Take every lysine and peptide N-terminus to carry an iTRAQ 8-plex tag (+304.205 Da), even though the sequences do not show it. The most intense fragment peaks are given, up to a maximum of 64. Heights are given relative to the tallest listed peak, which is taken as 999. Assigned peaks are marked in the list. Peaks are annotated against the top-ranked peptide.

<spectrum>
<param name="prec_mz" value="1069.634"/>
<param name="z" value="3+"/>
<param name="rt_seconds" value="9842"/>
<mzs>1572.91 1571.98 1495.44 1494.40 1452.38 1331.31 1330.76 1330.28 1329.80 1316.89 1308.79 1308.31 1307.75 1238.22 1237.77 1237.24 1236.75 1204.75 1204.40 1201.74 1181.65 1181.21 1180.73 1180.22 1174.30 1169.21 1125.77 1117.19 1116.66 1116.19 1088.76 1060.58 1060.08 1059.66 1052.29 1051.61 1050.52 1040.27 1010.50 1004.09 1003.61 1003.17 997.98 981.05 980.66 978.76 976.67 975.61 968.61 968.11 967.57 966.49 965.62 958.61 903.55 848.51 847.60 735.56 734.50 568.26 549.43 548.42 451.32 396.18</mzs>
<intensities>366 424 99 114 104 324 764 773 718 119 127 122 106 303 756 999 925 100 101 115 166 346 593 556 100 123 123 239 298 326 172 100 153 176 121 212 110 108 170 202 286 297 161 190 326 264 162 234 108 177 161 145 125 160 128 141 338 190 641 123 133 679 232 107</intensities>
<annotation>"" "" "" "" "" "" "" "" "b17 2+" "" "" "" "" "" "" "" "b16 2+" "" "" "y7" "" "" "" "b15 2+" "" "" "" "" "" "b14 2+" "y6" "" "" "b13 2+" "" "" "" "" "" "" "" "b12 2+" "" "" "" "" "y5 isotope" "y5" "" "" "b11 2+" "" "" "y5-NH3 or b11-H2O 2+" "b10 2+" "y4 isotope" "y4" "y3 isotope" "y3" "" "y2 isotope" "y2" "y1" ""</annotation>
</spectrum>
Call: WNKLEDVAQLQALLQIWPK picked at isotope +1 (prob. 0.70); else WNKLEDVAQLQ(+0.98)ALLQIWPK (prob. 0.10)

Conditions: Sampled organism(s): Mus musculus. Sample details: strain: Ht22; material: cells; extract: PI3K p85 immunoprecipitate; mixed channels: astrocyte conditioned media x3, cell-free media x3, blocking-peptide negative control. Enzyme: trypsin. Recorded with CID fragmentation (instrument: Orbitrap Fusion). Low-resolution MS/MS; allow 0.5 m/z on fragment masses.